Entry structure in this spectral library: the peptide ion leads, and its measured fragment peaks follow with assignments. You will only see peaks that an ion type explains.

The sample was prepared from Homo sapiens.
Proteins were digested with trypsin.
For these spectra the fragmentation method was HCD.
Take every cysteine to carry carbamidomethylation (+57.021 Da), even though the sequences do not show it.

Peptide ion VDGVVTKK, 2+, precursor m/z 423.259
746.442 / 100.0 = y7
129.102 / 69.6 = y1-18
631.415 / 67.3 = y6
475.325 / 44.9 = y4
215.103 / 40.4 = b2
187.108 / 31.8 = a2
147.113 / 30.4 = y1
272.124 / 26.9 = b3
376.256 / 24.9 = y3
275.208 / 16.8 = y2
130.086 / 15.6 = y1-17
728.432 / 9.9 = y7-18
316.211 / 8.5 = y6^2
343.198 / 7.8 = a4
373.725 / 7.5 = y7^2
371.193 / 7.4 = b4
329.219 / 7.0 = internal VTK
357.214 / 5.8 = internal GVVT
Match confidence: very high

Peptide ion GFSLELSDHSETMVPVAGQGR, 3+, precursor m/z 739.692
684.381 / 100.0 = y7
342.694 / 20.0 = y7^2
488.259 / 18.0 = y5
1434.624 / 13.7 = b13
1533.692 / 12.4 = b14
1303.583 / 12.2 = b12
1285.573 / 8.2 = b12-18
587.328 / 7.2 = y6
417.222 / 6.8 = y4
169.134 / 5.9 = internal VP-28
783.450 / 5.3 = y8
1416.613 / 5.1 = b13-18
197.129 / 4.9 = internal VP
177.103 / 4.2 = a2
429.215 / 4.2 = internal TMVP
1202.536 / 4.2 = b11
643.290 / 3.7 = b12-18^2
1006.991 / 3.1 = y19^2
652.295 / 3.1 = b12^2
667.354 / 3.0 = y7-17
292.130 / 2.5 = b3
906.934 / 2.4 = y17^2
205.098 / 2.2 = b2
Match confidence: very high